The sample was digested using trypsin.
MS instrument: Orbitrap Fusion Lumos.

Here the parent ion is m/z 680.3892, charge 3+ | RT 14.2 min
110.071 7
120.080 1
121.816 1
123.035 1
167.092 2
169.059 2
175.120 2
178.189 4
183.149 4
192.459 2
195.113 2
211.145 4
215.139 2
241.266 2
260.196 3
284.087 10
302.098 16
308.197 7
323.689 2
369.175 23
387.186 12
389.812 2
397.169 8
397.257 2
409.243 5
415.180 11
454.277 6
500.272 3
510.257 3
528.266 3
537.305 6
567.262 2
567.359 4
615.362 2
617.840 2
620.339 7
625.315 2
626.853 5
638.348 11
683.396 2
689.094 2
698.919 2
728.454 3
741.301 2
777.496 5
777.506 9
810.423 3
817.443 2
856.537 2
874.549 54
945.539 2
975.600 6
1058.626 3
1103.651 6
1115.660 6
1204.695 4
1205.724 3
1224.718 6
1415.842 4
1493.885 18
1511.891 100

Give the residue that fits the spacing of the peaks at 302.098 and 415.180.
The spacing of 113.082 matches leucine or isoleucine (L/I), whose residue mass is 113.084.

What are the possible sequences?
EGDIIPPLTGATPPLIGHLK
Assignment confidence: 0.99

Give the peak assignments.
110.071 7 imm(H)
120.080 1 unknown
121.816 1 unknown
123.035 1 unknown
167.092 2 unknown
169.059 2 b2-H2O
175.120 2 unknown
178.189 4 unknown
183.149 4 internal-IP-CO
192.459 2 unknown
195.113 2 internal-PP
211.145 4 internal-IP
215.139 2 internal-LT
241.266 2 unknown
260.196 3 y2
284.087 10 b3-H2O
302.098 16 b3
308.197 7 internal-IPP
323.689 2 unknown
369.175 23 unknown
387.186 12 a4
389.812 2 unknown
397.169 8 b4-H2O
397.257 2 y3
409.243 5 internal-PPLT
415.180 11 b4
454.277 6 y4
500.272 3 a5
510.257 3 b5-H2O
528.266 3 b5
537.305 6 internal-PPLTGA
567.262 2 unknown
567.359 4 y5
615.362 2 internal-PPLIGH
617.840 2 unknown
620.339 7 unknown
625.315 2 b6
626.853 5 unknown
638.348 11 unknown
683.396 2 unknown
689.094 2 unknown
698.919 2 y14-H2O++
728.454 3 unknown
741.301 2 unknown
777.496 5 y7
777.506 9 unknown
810.423 3 unknown
817.443 2 b8-H2O
856.537 2 unknown
874.549 54 y8
945.539 2 unknown
975.600 6 y9
1058.626 3 unknown
1103.651 6 y11
1115.660 6 unknown
1204.695 4 y12
1205.724 3 unknown
1224.718 6 unknown
1415.842 4 unknown
1493.885 18 y15-H2O
1511.891 100 y15

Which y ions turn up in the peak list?
y2, y3, y4, y5, y7, y8, y9, y11, y12 and y15.

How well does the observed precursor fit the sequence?
The expected m/z is 680.3894, making the error -0.2 ppm.

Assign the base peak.
m/z 1511.891 is y15: the last 15 residues (PPLTGATPPLIGHLK), charge 1+.